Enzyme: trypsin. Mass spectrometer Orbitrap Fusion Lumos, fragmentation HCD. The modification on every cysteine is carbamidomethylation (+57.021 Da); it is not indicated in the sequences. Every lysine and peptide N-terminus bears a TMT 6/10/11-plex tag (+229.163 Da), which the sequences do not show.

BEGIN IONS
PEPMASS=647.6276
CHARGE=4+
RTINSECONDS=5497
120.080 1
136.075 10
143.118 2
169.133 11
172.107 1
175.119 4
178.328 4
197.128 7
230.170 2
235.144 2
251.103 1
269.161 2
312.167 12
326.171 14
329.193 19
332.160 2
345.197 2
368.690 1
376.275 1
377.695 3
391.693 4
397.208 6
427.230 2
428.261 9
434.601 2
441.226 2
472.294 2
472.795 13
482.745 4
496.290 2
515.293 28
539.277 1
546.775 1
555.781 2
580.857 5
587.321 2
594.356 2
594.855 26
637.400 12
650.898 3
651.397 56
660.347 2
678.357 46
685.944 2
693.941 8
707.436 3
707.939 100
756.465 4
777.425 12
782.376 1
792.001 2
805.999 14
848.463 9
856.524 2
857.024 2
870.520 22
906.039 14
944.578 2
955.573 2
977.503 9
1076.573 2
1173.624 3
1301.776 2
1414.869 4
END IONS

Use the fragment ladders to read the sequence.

The precursor ion (m/z 647.6276, charge 4+) has a neutral mass of 2586.481 Da.

y series read C-terminus first; origin at water plus a proton (19.018):
y1 175.119: +156.101 = R
y3 329.193: +154.074 = a gap (could be G + P, in either order)
y4 428.261: +99.068 = V
y5 515.293: +87.032 = S
y6 678.357: +163.064 = Y
y7 777.425: +99.068 = V
y8 848.463: +71.038 = A
y9 977.503: +129.040 = E
y10 1076.573: +99.070 = V
y11 1173.624: +97.051 = P
Gap between the last y ion and the whole peptide (MH+): 1413.86 = a gap (residues unknown)

Beginning at a proton (1.007), read the b ions from the N-terminus:
b1 345.197: +344.190 = D with the terminal +229.16
b3 587.321: +242.124 = a gap (could be E + L/I, in either order)
b4 944.578: +357.257 = K(+229.16)
b ion 1301.776: +357.198 = a gap (residues unknown)
b ion 1414.869: +113.093 = L/I

The steps fix D{242.124}K{357.198}LPVEAVYSV{154.074}R, where a mass stands for residues that they leave open. Each L may be isoleucine.

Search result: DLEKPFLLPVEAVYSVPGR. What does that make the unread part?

- LE: calculated 242.127, observed 242.124
- PFL: calculated 357.205, observed 357.198
- PG: calculated 154.074, observed 154.074
The peptide's calculated mass is 2586.483 Da.

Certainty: very high
Peak identities:
120.080  immonium F
136.075  immonium Y
169.133  int PV-CO
175.119  y1+
197.128  int PV
230.170  whole tag
251.103  int YS
312.167  y3-NH3+
326.171  int PVE
329.193  y3+
345.197  b1+
397.208  int PVEA
428.261  y4+
472.795  b4++
515.293  y5+
587.321  b3+
594.855  b6++
651.397  b7++
660.347  y6-H2O+
678.357  y6+
707.939  b8++
756.465  b9++
777.425  y7+
805.999  b10++
848.463  y8+
870.520  b11++
906.039  b12++
944.578  b4+
955.573  b13++
977.503  y9+
1076.573  y10+
1173.624  y11+
1301.776  b7+
1414.869  b8+